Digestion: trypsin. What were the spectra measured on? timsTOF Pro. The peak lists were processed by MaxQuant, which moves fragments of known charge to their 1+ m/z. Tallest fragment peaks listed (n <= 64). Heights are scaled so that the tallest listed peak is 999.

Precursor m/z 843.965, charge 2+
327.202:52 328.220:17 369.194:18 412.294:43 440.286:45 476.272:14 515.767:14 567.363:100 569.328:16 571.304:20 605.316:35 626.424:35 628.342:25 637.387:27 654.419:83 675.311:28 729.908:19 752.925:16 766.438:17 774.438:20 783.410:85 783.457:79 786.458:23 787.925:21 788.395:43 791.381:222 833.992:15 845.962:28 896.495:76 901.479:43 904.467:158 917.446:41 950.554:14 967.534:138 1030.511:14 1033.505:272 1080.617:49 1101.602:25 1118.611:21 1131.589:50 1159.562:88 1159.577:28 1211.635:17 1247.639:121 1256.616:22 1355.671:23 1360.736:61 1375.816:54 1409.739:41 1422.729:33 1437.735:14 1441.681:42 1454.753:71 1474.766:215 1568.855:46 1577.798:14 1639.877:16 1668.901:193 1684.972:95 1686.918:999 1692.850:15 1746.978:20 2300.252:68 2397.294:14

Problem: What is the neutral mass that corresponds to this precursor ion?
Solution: The calculation (m/z − 1.00728) × 2 returns 1685.915 Da.

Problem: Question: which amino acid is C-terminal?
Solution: Lysine, i.e. K.

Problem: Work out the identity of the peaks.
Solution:
476.272,y4
605.316,y5 +E
791.381,y7 +AD
904.467,y8 +L
1033.505,y9 +E
1247.639,y10 +K[+86.0368]
1360.736,y11 +L
1474.766,y12 +N
327.202,b3 +LVN
440.286,b4 +L
654.419,b5 +K[+86.0368]
783.457,b6 +E
637.387,b5-NH3
766.438,b6-NH3
950.554,b8-NH3
412.294,a4
626.424,a5
1686.918,prec

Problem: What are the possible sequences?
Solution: LVNLK[+86.0368]ELADESLEK (fairly confident, 90%)